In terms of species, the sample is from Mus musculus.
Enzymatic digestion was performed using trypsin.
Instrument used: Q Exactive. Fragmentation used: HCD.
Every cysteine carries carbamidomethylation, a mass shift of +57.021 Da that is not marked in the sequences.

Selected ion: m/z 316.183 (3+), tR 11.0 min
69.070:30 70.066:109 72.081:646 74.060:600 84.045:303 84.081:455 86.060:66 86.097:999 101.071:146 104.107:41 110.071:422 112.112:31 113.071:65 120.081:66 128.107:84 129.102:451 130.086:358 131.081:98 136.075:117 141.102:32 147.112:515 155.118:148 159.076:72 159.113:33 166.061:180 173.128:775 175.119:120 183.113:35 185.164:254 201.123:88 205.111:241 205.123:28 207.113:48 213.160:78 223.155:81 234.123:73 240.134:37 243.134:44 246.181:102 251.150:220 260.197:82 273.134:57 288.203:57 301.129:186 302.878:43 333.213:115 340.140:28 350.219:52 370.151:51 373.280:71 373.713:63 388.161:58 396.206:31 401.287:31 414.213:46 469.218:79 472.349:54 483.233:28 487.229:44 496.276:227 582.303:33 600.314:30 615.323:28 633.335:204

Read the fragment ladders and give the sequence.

Precursor: m/z 316.183; charge: 3+; neutral mass: 945.527 Da.

y ladder as read from the C-terminus, with water plus a proton (19.018) as the base:
y1 147.112: +128.094 = K
y2 246.181: +99.069 = V
y3 333.213: +87.032 = S
y4 496.276: +163.063 = Y
y5 633.335: +137.059 = H
Whole peptide (MH+) minus the last y ion: 313.20 = a stretch of undetermined residues

So far the sequence reads <gap 313.20>HYSVK, with masses in place of the unread parts.

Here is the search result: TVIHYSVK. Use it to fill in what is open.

TVI weighs 313.200, for the gap of 313.20.
Total: 945.528 Da calculated, 945.527 Da from the precursor.

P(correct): 0.99
Labelled peaks: 86.097: immonium L/I, 173.128: a2, 72.081: immonium V, 74.060: y1++, 147.112: y1, 84.081: immonium K-NH3, 129.102: y1-H2O, 110.071: immonium H, 130.086: y1-NH3, 185.164: internal-VI-CO, 496.276: y4, 251.150: internal-IH, 633.335: y5, 301.129: internal-HY, 136.075: immonium Y, 333.213: y3, 246.181: y2, 201.123: b2, 223.155: internal-IH-CO, 213.160: internal-VI, 373.713: y6++, 388.161: internal-HYS, 273.134: internal-HY-CO, 350.219: internal-VIH, 370.151: internal-HYS-H2O, 414.213: internal-IHY, 487.229: internal-HYSV, 183.113: b2-H2O, 615.323: y5-H2O